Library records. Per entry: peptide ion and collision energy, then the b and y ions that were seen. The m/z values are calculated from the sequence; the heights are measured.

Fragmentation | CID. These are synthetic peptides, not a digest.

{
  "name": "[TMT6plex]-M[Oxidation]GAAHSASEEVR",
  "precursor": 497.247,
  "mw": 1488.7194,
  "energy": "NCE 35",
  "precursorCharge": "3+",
  "mz": [175.119,274.187,357.184,377.206,400.700,403.230,436.218,457.720,479.734,505.264,532.273,544.256,557.268,576.301,608.777,619.305,658.311,690.342,713.360,777.374],
  "intensity": [5.3,81.6,52.6,2.6,44.7,7.9,13.2,26.3,7.9,7.9,10.5,10.5,2.6,52.6,100.0,29.0,5.3,34.2,2.6,60.5],
  "annotation": ["y1+","y2+","b5++","b1+","b6++","y3+","b7++","y8++","b8++","b3+","y4+","b9++","y11++","b4+","b10++","y5+","b11++","y6+","b5+","y7+"]
}

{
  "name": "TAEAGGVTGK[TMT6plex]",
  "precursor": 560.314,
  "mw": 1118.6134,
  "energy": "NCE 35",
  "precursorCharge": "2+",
  "mz": [173.092,302.135,373.172,374.232,376.276,409.750,430.193,433.297,474.272,487.215,534.345,586.283,633.413,687.331,690.435,744.352,747.456,818.493],
  "intensity": [3.0,4.0,7.0,1.0,13.0,3.0,5.0,51.0,14.0,7.0,100.0,33.0,11.0,20.0,12.0,6.0,21.0,12.0],
  "annotation": ["b2+","b3+","b4+","y6++","y1+","y7++","b5+","y2+","y8++","b6+","y3+","b7+","y4+","b8+","y5+","b9+","y6+","y7+"]
}

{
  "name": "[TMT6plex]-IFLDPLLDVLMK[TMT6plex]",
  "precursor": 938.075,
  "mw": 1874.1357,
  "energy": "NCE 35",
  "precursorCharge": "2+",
  "mz": [343.254,376.276,474.293,490.323,507.316,579.362,603.407,620.400,693.417,718.434,719.469,815.486,834.496,928.570,947.580,1041.655,1060.664,1156.682,1157.717,1255.750,1272.744,1368.834,1385.828,1499.875,1532.896],
  "intensity": [11.0,23.0,2.0,16.0,6.0,2.0,11.0,8.0,10.0,100.0,40.0,2.0,9.0,24.0,2.0,3.0,2.0,15.0,88.0,5.0,17.0,13.0,6.0,13.0,13.0],
  "annotation": ["b1+","y1+","y6++","b2+","y2+","y8++","b3+","y3+","y10++","b4+","y4+","b5+","y5+","b6+","y6+","b7+","y7+","b8+","y8+","b9+","y9+","b10+","y10+","b11+","y11+"]
}

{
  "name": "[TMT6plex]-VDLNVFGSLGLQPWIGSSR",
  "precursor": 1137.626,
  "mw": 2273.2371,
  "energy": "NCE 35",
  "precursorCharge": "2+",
  "mz": [329.239,406.204,444.266,519.289,557.350,671.393,705.368,752.899,770.461,802.421,917.529,930.479,973.510,974.551,1043.563,1061.583,1100.585,1174.667,1213.669,1231.688,1300.701,1344.772,1357.722,1472.831,1504.791,1569.884,1603.859,1717.902,1755.963,1830.986,1869.047,1926.069,1946.013],
  "intensity": [4.0,9.0,57.0,7.0,16.0,65.0,4.0,2.0,53.0,100.0,37.0,23.0,1.0,19.0,28.0,23.0,52.0,19.0,23.0,25.0,21.0,32.0,63.0,71.0,78.0,1.0,21.0,21.0,5.0,37.0,7.0,1.0,18.0],
  "annotation": ["b1+","y4+","b2+","y5+","b3+","b4+","y6+","y14++","b5+","y7+","b6+","y8+","y18++","b7+","y9+","b8+","y10+","b9+","y11+","b10+","y12+","b11+","y13+","b12+","y14+","b13+","y15+","y16+","b14+","y17+","b15+","b16+","y18+"]
}

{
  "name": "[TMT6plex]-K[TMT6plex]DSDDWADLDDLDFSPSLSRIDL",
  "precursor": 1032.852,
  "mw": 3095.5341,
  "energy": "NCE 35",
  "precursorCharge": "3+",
  "mz": [351.731,452.761,510.274,516.314,587.428,603.346,625.325,638.832,681.867,696.346,702.455,716.430,739.380,752.888,789.487,796.894,803.462,810.401,853.436,867.915,900.515,904.514,910.949,924.457,946.468,981.970,987.547,1019.541,1055.505,1099.021,1134.615,1147.547,1191.063,1205.620,1247.605,1249.642,1276.657,1291.121,1362.726,1369.172,1391.684,1425.714,1477.753,1504.768,1592.780,1705.864,1820.891,1891.928],
  "intensity": [7.0,15.0,43.0,1.0,3.0,13.0,2.0,11.0,2.0,80.0,8.0,6.0,2.0,14.0,2.0,1.0,5.0,56.0,2.0,85.0,44.0,9.0,6.0,27.0,3.0,100.0,34.0,6.0,18.0,26.0,46.0,2.0,2.0,3.0,4.0,25.0,5.0,1.0,17.0,2.0,5.0,2.0,14.0,2.0,7.0,10.0,3.0,1.0],
  "annotation": ["b2++","b4++","b5++","y4+","b1+","y5+","y11++","b7++","y12++","b8++","b2+","y6+","y13++","b9++","b3+","y14++","y7+","b10++","y15++","b11++","y8+","b4+","y16++","b12++","y17++","b13++","y9+","b5+","b14++","b15++","y10+","b16++","b17++","b6+","b18++","y11+","b7+","b19++","y12+","b20++","b8+","b21++","y13+","b9+","y14+","y15+","y16+","y17+"]
}

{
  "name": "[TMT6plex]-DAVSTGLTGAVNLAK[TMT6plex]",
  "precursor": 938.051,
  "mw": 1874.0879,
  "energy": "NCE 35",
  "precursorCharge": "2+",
  "mz": [345.197,376.276,416.234,447.313,451.287,501.811,515.303,558.353,560.397,602.335,674.440,703.382,730.438,760.404,765.956,773.508,844.545,873.488,901.567,974.536,1002.615,1031.557,1102.594,1115.699,1172.720,1201.663,1273.768,1315.706,1360.800,1428.790,1459.868,1499.827,1530.905],
  "intensity": [61.0,54.0,64.0,48.0,3.0,3.0,80.0,2.0,32.0,42.0,77.0,53.0,3.0,54.0,2.0,49.0,26.0,77.0,98.0,37.0,100.0,21.0,49.0,28.0,85.0,44.0,56.0,30.0,86.0,31.0,27.0,33.0,36.0],
  "annotation": ["b1+","y1+","b2+","y2+","y7++","y8++","b3+","y9++","y3+","b4+","y4+","b5+","y13++","b6+","y14++","y5+","y6+","b7+","y7+","b8+","y8+","b9+","b10+","y9+","y10+","b11+","y11+","b12+","y12+","b13+","y13+","b14+","y14+"]
}

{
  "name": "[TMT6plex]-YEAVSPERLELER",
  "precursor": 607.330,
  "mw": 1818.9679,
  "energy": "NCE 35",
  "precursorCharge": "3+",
  "mz": [175.119,304.162,393.234,408.240,417.246,521.288,522.276,546.288,564.804,581.309,593.313,614.338,637.851,649.857,659.372,692.382,702.372,714.378,758.914,779.414,815.473,823.435,1005.509],
  "intensity": [8.0,1.0,8.0,29.0,20.0,6.0,23.0,9.0,6.0,2.0,34.0,2.0,3.0,20.0,14.0,26.0,51.0,15.0,27.0,25.0,2.0,100.0,8.0],
  "annotation": ["y1+","y2+","b1+","y6++","y3+","y8++","b2+","y4+","y9++","b8++","b3+","y10++","b9++","y11++","y5+","b4+","b10++","y12++","b11++","b5+","y6+","b12++","b7+"]
}

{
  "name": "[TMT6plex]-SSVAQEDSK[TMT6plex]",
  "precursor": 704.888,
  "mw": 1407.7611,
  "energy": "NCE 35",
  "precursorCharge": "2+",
  "mz": [317.202,376.276,404.234,418.222,463.308,503.303,546.790,574.340,578.335,831.441,835.436,906.473,946.468,1005.541,1033.500,1092.573],
  "intensity": [8.0,16.0,23.0,1.0,100.0,25.0,4.0,14.0,21.0,15.0,16.0,35.0,95.0,9.0,4.0,9.0],
  "annotation": ["b1+","y1+","b2+","y5++","y2+","b3+","y8++","b4+","y3+","b6+","y5+","y6+","b7+","y7+","b8+","y8+"]
}

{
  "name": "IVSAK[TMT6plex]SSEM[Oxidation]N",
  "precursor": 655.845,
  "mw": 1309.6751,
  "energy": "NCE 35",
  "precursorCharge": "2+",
  "mz": [213.160,280.096,300.192,364.747,371.229,409.139,451.779,470.734,496.171,506.253,516.300,549.769,583.203,589.818,599.303,728.487,815.519,902.551,940.461,1011.498,1031.593,1098.530],
  "intensity": [9.0,24.0,3.0,2.0,2.0,13.0,4.0,4.0,10.0,10.0,20.0,100.0,52.0,89.0,17.0,74.0,26.0,28.0,15.0,8.0,46.0,20.0],
  "annotation": ["b2+","y2+","b3+","b5++","b4+","y3+","b7++","y6++","y4+","y7++","b8++","y8++","y5+","b9++","y9++","b5+","b6+","b7+","y6+","y7+","b8+","y8+"]
}

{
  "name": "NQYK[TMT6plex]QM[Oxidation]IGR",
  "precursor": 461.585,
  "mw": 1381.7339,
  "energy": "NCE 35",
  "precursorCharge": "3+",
  "mz": [175.119,232.140,243.109,310.663,345.224,382.219,406.172,446.248,489.292,492.260,519.766,570.823,576.308,604.818,620.318,634.853],
  "intensity": [4.0,7.0,12.0,2.0,10.0,14.0,8.0,16.0,27.0,9.0,8.0,100.0,6.0,8.0,13.0,2.0],
  "annotation": ["y1+","y2+","b2+","y5++","y3+","b4++","b3+","b5++","y6++","y4+","b6++","y7++","b7++","b8++","y5+","y8++"]
}

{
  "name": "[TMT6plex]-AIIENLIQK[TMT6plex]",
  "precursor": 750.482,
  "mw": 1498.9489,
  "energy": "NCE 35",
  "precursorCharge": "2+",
  "mz": [301.207,365.755,376.276,414.291,487.298,504.334,527.375,600.382,617.418,656.418,730.502,770.461,844.545,883.545,973.588,996.629,1086.672,1124.688,1199.756],
  "intensity": [54.1,2.0,79.6,82.7,19.4,100.0,61.2,2.0,64.3,76.5,33.7,42.8,74.5,88.8,67.3,64.3,87.7,46.9,52.1],
  "annotation": ["b1+","y4++","y1+","b2+","y6++","y2+","b3+","y8++","y3+","b4+","y4+","b5+","y5+","b6+","y6+","b7+","y7+","b8+","y8+"]
}